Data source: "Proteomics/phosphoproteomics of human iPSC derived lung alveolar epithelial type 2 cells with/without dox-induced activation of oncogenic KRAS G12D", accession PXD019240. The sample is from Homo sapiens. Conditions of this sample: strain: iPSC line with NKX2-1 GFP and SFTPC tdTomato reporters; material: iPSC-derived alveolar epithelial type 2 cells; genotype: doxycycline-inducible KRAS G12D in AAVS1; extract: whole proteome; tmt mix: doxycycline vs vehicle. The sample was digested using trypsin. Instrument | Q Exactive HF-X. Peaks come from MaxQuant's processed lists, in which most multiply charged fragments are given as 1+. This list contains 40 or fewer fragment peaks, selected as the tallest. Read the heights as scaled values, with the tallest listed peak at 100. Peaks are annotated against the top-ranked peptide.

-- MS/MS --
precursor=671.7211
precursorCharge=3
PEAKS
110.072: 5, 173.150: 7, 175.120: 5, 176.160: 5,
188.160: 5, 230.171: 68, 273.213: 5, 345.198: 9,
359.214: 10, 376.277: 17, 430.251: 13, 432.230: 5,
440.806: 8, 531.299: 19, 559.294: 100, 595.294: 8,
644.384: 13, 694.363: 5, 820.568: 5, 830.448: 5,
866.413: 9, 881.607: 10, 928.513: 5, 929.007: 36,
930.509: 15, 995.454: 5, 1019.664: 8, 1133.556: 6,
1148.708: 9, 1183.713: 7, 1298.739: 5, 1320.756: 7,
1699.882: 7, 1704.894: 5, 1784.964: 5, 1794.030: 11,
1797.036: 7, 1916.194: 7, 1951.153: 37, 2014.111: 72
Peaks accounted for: tag ion = 230.171, y1 = 376.277, y3++ = 440.806, b5 = 830.448, b8 = 1133.556, y6 = 1183.713, y7 = 1298.739
ID: LEK[TMT6plex]DDSTDFK[TMT6plex]K[TMT6plex], leaning
Measured neutral mass: 2012.141 Da